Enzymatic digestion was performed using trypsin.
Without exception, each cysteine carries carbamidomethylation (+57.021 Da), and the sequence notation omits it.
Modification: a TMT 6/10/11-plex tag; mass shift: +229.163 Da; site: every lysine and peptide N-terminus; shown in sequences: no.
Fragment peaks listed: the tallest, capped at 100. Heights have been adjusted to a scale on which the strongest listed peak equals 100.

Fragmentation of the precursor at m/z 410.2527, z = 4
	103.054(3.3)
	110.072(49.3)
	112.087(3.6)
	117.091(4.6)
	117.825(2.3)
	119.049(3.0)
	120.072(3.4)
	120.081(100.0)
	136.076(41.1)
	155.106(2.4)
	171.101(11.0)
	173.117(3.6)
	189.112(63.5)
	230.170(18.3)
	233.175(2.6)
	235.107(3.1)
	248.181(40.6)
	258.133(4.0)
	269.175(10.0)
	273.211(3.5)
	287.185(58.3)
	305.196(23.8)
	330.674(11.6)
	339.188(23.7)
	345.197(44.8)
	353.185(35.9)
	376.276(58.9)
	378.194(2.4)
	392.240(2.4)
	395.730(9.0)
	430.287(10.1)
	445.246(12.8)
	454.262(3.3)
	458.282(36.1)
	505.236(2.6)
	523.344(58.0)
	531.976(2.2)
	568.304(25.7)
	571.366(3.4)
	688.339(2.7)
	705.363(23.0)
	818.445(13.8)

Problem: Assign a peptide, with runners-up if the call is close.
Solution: HSNHLALIFK
Confidence in the match: 99%
Not ruled out: n/a

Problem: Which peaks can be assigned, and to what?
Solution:
Imm-F	120.081
y1	376.276
y2	523.344
Imm-H	110.072
b4^2+	353.185
b3	568.304
b4	705.363
whole tag	230.170
b5	818.445
b6^2+	445.246
b2	454.262
b4-17	688.339

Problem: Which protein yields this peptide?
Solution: Mitogen-activated protein kinase kinase kinase 1 (MAP3K1, Q13233), residues 1454 to 1463.

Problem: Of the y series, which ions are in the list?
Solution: y1 and y2.